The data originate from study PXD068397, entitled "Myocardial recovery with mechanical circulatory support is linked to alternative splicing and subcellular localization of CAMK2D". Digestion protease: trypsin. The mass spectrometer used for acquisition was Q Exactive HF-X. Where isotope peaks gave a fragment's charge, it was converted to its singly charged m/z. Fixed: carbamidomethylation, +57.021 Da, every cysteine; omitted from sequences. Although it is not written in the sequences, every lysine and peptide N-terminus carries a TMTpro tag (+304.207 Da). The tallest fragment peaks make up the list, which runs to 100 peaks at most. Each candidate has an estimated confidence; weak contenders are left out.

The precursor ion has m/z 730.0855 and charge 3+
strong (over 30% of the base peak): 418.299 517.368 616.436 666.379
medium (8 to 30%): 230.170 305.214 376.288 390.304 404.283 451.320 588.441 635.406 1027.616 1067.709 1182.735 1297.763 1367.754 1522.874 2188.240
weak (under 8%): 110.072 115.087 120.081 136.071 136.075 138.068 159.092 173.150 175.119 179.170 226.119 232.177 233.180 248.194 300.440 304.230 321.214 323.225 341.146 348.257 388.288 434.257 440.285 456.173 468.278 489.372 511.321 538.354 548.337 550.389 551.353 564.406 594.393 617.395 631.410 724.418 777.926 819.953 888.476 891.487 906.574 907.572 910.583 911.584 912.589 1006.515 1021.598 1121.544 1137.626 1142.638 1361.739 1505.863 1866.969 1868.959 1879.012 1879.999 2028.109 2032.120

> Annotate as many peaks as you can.
y1 at 451.32; y2 at 538.35; y3 at 635.41; y4 at 1067.71; y5 at 1182.74; y6 at 1297.76; y8 at 1522.87; b1 at 404.28; b2 at 551.35; b3 at 666.38; b5 at 891.49; b6 at 1006.52; b7 at 1121.54; y3-H2O at 617.40; a1 at 376.29; prec-NH3^3 at 724.42; prec at 2188.24; internal DPQ at 341.15; internal DPQN(deam) at 456.17; internal PQN(deam)DK at 888.48; immonium F at 120.08; tag ion at 305.21

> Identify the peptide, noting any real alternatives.
VFDPQN(deam)DKPSK, probability 99%

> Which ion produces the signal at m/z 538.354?
m/z 538.354: y2, the last 2 residues (SK), charge 1+.

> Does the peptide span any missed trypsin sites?
Missed cleavages: none.

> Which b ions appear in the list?
b1, b2, b3, b5, b6 and b7.